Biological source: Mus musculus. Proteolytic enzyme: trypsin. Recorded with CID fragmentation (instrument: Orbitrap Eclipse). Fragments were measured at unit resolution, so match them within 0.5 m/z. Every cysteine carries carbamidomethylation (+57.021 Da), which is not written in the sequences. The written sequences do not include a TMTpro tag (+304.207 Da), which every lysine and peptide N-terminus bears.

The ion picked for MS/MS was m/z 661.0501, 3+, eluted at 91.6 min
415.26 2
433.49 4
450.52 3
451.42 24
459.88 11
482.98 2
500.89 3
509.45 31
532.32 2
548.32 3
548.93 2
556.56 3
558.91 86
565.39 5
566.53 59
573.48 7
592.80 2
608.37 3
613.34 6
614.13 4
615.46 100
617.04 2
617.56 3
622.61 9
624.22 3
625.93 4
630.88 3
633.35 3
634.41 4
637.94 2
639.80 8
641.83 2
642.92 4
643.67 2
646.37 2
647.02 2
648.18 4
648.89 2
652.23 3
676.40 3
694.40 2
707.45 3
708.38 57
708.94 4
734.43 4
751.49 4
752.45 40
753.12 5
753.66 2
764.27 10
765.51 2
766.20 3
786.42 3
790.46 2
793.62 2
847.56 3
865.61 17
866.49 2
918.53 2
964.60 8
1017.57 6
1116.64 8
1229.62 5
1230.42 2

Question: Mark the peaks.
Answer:
mz,ion
451.42,y_1
566.53,y_2
752.45,y_3
865.61,y_4
964.60,y_5
532.32,y_6^2+
676.40,b_4
790.46,b_5
918.53,b_6
459.88,b_6^2+
1017.57,b_7
509.45,b_7^2+
1116.64,b_8
558.91,b_8^2+
615.46,b_9^2+
708.38,b_10^2+
548.32,y_2-H2O
734.43,y_3-H2O
847.56,y_4-H2O
866.49,y_4 M+1

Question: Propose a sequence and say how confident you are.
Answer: {"SNAVNQVVLWDK": "99%"}

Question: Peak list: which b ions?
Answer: b4, b5, b6, b7, b8, b9 and b10.